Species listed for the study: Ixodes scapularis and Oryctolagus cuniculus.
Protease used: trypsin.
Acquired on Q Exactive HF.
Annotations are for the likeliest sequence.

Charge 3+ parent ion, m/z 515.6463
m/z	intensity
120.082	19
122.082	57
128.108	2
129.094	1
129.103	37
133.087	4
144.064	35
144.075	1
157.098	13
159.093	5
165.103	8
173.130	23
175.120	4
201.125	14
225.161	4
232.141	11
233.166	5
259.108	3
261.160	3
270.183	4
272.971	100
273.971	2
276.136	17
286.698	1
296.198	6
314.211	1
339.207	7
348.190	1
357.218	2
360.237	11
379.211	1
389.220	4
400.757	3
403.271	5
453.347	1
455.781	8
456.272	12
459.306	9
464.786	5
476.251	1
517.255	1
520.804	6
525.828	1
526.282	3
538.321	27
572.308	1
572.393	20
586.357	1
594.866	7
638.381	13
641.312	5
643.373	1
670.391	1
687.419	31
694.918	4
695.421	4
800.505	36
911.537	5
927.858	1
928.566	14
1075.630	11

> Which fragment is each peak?
y_1 +R: 175.120
y_2 +G: 232.141
y_3 +K: 360.237
y_4 +V: 459.306
y_5 +L: 572.393
y_5^2+: 286.698
y_6 +D: 687.419
y_7 +L: 800.505
y_7^2+: 400.757
y_8 +Q: 928.566
y_8^2+: 464.786
y_9 +F: 1075.630
y_9^2+: 538.321
y_10^2+ +I: 594.866
y_11^2+ +S: 638.381
y_12^2+ +L: 694.918
b_2 +GV: 157.098
b_3 +L: 270.183
b_4 +S: 357.218
y_6-NH3: 670.391
y_8-NH3: 911.537
y_8-H2O^2+: 455.781
y_8-NH3^2+: 456.272
y_10-NH3^2+: 586.357
b_4-H2O: 339.207
a_2: 129.103
internal LS-CO: 173.130
internal LS: 201.125
internal IF-CO: 233.166
internal IF: 261.160
internal FQ: 276.136
internal LSI-H2O: 296.198
internal LSI: 314.211
internal IFQ: 389.220
internal SIFQ: 476.251
F immonium: 120.082
y_12^2+ isotope: 695.421

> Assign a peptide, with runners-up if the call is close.
GVLSIFQLDLVKGR (99%)